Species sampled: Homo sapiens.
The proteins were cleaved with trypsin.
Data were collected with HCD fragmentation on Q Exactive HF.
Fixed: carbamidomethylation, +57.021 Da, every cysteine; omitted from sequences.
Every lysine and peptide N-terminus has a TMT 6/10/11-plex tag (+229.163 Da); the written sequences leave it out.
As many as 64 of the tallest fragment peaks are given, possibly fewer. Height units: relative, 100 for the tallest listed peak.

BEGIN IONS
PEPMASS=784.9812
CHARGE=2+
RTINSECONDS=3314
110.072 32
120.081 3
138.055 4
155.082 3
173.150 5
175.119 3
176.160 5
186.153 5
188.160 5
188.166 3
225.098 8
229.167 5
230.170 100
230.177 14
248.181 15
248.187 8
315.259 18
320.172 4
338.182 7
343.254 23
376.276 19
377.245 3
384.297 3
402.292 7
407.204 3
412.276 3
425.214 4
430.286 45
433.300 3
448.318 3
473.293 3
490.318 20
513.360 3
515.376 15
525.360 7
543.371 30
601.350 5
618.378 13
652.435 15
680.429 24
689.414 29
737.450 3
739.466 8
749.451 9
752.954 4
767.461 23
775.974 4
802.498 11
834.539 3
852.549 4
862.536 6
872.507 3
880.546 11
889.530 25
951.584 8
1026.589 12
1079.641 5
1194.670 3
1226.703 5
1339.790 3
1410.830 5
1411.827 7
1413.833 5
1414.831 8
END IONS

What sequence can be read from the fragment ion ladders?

With m/z 784.9812 and charge 2+, the precursor has a neutral mass of 1567.948 Da.

The y ions, taken from the C-terminus, build up from water plus a proton (19.018):
y1 376.276: +357.258 = K(+229.16)
y2 490.318: +114.042 = N
y3 618.378: +128.060 = Q
y4 689.414: +71.036 = A
y5 802.498: +113.084 = L/I
y6 889.530: +87.032 = S
y7 1026.589: +137.059 = H
y9 1226.703: +200.114 = a gap, perhaps L/I + S, or T + V
Final y -> MH+: 342.25 = L/I with the terminal +229.16

b series from the N-terminal end, starting value H+ (1.007):
b1 343.254: +342.247 = L/I with the terminal +229.16
b2 430.286: +87.032 = S
b3 543.371: +113.085 = L/I
b4 680.429: +137.058 = H
b5 767.461: +87.032 = S
b6 880.546: +113.085 = L/I
b7 951.584: +71.038 = A
b8 1079.641: +128.057 = Q
From the final b ion to the full peptide (MH+, water subtracted): 471.30 = a gap, perhaps K(+229.16) + N

The spectrum matches LSLHSIAQNK, whose calculated mass is 1567.945 Da. Caveat: nothing in these steps tells L from I.

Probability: 0.99
Annotation:
imm H	110.072
internal HS	225.098
whole tag	230.170
a1	315.259
internal SLH-18	320.172
internal SLH	338.182
b1	343.254
y1	376.276
a2	402.292
b2-18	412.276
internal SLHS	425.214
b2	430.286
y2-17	473.293
y2	490.318
a3	515.376
b3-18	525.360
b3	543.371
y3-17	601.350
y3	618.378
a4	652.435
b4	680.429
y4	689.414
a5	739.466
b5-18	749.451
b5	767.461
parent-18^2	775.974
y5	802.498
a6	852.549
b6-18	862.536
y6-17	872.507
b6	880.546
y6	889.530
b7	951.584
y7	1026.589
b8	1079.641
y9	1226.703